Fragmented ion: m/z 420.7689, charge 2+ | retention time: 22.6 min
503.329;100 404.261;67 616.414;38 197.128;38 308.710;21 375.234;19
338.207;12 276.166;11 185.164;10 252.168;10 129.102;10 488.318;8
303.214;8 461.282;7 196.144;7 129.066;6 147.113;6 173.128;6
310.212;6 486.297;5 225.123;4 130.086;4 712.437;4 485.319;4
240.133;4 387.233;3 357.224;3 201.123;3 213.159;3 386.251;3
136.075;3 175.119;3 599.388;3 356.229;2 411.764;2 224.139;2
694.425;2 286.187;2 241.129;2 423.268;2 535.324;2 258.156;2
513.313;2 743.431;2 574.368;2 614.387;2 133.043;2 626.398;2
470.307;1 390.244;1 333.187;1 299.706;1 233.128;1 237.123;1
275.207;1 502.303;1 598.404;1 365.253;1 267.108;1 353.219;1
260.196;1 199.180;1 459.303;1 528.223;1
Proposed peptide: Q[-17.0265]IIVTRK [90%]
Modifications: ammonia loss on Q1
Formula: C38H69N11O10
Calculated monoisotopic mass: 839.5229 Da
Explained intensity: 77%
Bond coverage: 6 of 6
Source protein: Pre-mRNA-processing-splicing factor 8 (LOC113502029, A0A7E5WFK0)
Residues: 1887-1893
Organism: Trichoplusia ni
Precursor neutral mass: 839.523 Da
Order not shown by the fragments: none
Marked peaks: 129.102 = y1-H2O+ | 130.086 = y1-NH3+ | 147.113 = y1+ | 173.128 = VT-CO internal | 185.164 = IV-CO internal | 197.128 = a2+ | 201.123 = VT internal | 213.159 = IV internal | 225.123 = b2+ | 252.168 = y4++ | 258.156 = TR internal | 286.187 = y2-NH3+ | 299.706 = y5-H2O++ | 303.214 = y2+ | 308.710 = y5++ | 310.212 = a3+ | 338.207 = b3+ | 357.224 = VTR internal | 365.253 = y6++ | 386.251 = y3-H2O+ | 387.233 = y3-NH3+ | 404.261 = y3+ | 411.764 = prec-H2O++ | 470.307 = IVTR internal | 485.319 = y4-H2O+ | 503.329 = y4+ | 598.404 = y5-H2O+ | 599.388 = y5-NH3+ | 616.414 = y5+ | 694.425 = b6+

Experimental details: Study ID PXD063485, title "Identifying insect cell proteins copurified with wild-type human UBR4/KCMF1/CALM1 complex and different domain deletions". Derived from Trichoplusia ni. Sample conditions: strain: High Five cells; material: purified recombinant human UBR4/KCMF1/CALM1 complex with copurified insect proteins; extract: HisTrap affinity and size-exclusion purification. Proteolytic enzyme: trypsin. Acquisition details: instrument Orbitrap Exploris 480, fragmentation HCD.